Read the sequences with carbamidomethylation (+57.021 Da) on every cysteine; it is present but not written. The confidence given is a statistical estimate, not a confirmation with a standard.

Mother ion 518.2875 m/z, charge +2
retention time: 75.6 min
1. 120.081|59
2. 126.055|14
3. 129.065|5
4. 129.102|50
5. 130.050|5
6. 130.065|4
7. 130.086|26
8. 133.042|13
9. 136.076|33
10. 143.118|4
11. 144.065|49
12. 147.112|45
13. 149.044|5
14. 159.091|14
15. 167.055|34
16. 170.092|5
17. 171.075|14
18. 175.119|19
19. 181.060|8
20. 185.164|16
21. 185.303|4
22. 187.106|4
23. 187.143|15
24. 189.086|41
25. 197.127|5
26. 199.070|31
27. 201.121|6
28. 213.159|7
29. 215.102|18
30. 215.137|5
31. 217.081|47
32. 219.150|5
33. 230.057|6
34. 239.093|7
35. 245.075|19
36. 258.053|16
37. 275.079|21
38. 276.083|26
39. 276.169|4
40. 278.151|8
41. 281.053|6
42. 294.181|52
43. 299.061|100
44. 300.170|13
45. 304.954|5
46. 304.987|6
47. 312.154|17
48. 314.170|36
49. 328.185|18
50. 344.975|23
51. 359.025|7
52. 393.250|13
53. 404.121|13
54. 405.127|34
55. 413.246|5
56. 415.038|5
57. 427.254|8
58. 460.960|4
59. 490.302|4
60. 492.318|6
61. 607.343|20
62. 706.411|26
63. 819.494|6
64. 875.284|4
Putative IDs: {"DTLVDVVFK": "99%"}
Molecular formula: C48H78N10O15 | Matched intensity: 44% | Bond coverage: 7 of 8 | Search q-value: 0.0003 | Species: Mus musculus
Peak assignments:
120.081	F immonium
129.102	y1-H2O
130.086	y1-NH3
147.112	y1
189.086	a2
199.070	b2-H2O
217.081	b2
276.169	y2-H2O
294.181	y2
312.154	b3-H2O
314.170	int. VDV
328.185	int. LVD
393.250	y3
427.254	int. LVDV
492.318	y4
607.343	y5
706.411	y6
819.494	y7

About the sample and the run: The sample was obtained from Mus musculus. Sample conditions: material: male germ cells; fraction: fraction 2. Proteins were cut into peptides with trypsin. Instrument = Q Exactive HF; fragmentation = HCD.